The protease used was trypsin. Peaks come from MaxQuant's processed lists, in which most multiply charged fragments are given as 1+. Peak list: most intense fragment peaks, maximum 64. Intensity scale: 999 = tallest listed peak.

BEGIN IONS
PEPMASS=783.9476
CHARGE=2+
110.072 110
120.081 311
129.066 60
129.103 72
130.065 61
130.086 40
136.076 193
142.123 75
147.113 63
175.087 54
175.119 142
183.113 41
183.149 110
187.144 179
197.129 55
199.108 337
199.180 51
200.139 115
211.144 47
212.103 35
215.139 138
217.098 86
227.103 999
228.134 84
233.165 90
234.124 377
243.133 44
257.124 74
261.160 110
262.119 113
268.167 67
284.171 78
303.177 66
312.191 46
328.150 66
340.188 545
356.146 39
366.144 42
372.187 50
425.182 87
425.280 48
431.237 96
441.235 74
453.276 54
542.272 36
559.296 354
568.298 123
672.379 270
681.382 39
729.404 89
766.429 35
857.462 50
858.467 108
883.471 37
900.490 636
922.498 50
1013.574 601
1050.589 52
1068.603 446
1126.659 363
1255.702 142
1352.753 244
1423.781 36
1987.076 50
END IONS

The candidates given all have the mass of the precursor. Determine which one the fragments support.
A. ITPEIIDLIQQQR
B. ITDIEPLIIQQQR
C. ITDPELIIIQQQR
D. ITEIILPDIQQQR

Selected: A, ITPEIIDLIQQQR. Matches among the b and y ions: 13 for A, 7 for B, 7 for C and 7 for D.

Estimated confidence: 0.99
Peak annotations: 175.119 [y(1)]; 303.177 [y(2)]; 431.237 [y(3)]; 559.296 [y(4)]; 672.379 [y(5)]; 900.490 [y(7)]; 1013.574 [y(8)]; 1126.659 [y(9)]; 1255.702 [y(10)]; 1352.753 [y(11)]; 215.139 [b(2)]; 312.191 [b(3)]; 441.235 [b(4)]; 542.272 [y(4)-NH3]; 883.471 [y(7)-NH3]; 197.129 [b(2)-H2O]; 187.144 [a(2)]; 328.150 [internal-TPE]; 340.188 [internal-PEI]; 568.298 [internal-PEIID]; 681.382 [internal-PEIIDL]